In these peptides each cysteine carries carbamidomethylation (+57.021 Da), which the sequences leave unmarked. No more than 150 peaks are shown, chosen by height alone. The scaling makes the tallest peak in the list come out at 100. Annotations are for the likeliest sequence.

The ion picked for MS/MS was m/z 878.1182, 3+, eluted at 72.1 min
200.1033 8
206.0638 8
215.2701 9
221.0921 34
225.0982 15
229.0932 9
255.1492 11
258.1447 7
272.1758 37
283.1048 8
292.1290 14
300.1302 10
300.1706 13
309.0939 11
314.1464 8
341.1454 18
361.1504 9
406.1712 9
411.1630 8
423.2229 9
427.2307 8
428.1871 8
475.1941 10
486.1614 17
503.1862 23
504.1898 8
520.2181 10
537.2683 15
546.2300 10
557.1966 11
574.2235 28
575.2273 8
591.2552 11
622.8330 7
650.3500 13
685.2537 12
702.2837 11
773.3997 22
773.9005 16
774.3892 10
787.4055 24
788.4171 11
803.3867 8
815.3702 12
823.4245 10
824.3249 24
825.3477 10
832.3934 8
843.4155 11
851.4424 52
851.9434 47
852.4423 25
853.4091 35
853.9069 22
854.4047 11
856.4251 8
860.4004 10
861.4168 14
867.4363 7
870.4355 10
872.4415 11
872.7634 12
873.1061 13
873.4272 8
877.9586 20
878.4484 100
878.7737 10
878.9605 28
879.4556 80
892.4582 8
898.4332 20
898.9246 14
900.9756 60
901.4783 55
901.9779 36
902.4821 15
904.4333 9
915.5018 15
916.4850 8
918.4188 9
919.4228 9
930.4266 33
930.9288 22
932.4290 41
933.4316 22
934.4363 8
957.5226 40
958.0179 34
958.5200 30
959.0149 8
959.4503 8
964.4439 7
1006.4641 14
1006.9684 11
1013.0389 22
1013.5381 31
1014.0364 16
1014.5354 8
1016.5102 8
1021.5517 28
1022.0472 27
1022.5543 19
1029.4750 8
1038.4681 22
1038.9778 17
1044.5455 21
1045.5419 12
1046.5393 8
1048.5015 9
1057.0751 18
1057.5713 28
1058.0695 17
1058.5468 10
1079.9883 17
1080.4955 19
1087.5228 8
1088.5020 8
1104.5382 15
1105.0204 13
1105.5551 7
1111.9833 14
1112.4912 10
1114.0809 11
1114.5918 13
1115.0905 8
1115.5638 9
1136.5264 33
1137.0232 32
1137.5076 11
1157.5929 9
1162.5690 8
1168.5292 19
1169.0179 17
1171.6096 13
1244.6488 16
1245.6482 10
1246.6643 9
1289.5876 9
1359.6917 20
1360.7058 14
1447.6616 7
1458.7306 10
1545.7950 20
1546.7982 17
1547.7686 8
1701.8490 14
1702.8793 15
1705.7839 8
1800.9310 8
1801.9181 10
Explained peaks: 200.1033 = internal AQ, 221.0921 = b2, 229.0932 = internal NN, 258.1447 = y2-18, 292.1290 = b3, 300.1302 = internal ANN, 314.1464 = internal NAQ, 406.1712 = b4, 423.2229 = y3, 427.2307 = internal NAQI, 428.1871 = internal NNAQ, 503.1862 = b5-17, 504.1898 = b5-17 M+1, 520.2181 = b5, 537.2683 = y4, 574.2235 = b6-17, 575.2273 = b6-17 M+1, 591.2552 = b6, 622.8330 = y10(2+), 650.3500 = y5, 702.2837 = b7-17, 773.3997 = y13(2+), 773.9005 = y13(2+) M+1, 787.4055 = y6, 815.3702 = b8-17, 832.3934 = b8, 851.4424 = y15(2+), 851.9434 = y15(2+) M+1, 852.4423 = y15(2+) M+2, 872.4415 = prec-17(3+), 892.4582 = y16-17(2+), 900.9756 = y16(2+), 901.4783 = y16(2+) M+1, 901.9779 = y16(2+) M+2, 902.4821 = y16(2+) M+3, 915.5018 = y7, 957.5226 = y17(2+), 958.0179 = y17(2+) M+1, 958.5200 = y17(2+) M+2, 959.0149 = y17(2+) M+3, 1013.0389 = y18-17(2+), 1013.5381 = y18-17(2+) M+1, 1014.0364 = y18-17(2+) M+2, 1014.5354 = y18-17(2+) M+3, 1021.5517 = y18(2+), 1022.0472 = y18(2+) M+1, 1022.5543 = y18(2+) M+2, 1044.5455 = y8, 1045.5419 = y8 M+1, 1046.5393 = y8 M+2, 1057.0751 = y19(2+), 1057.5713 = y19(2+) M+1, 1058.0695 = y19(2+) M+2, 1105.5551 = b21(2+), 1114.0809 = y20(2+), 1114.5918 = y20(2+) M+1, 1115.0905 = y20(2+) M+2, 1244.6488 = y10, 1245.6482 = y10 M+1, 1359.6917 = y11, 1360.7058 = y11 M+1, 1458.7306 = y12, 1545.7950 = y13, 1546.7982 = y13 M+1, 1701.8490 = y15, 1800.9310 = y16
Assignment: YGANNAQIVGVSVDSIEKHLNFEK
Posterior probability: 0.99
Also possible: nothing close
Mods: none
Monoisotopic mass: 2631.3293 Da
Mass error: +1.3 ppm
Residues whose order the peaks leave open: Y1-G2, G10-V11, S15-I16, F22-K24

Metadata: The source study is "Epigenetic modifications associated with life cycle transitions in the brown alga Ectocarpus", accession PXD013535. Origin (species): Ectocarpus siliculosus. The enzyme used for digestion was trypsin. Data were collected with HCD fragmentation on Q Exactive HF-X.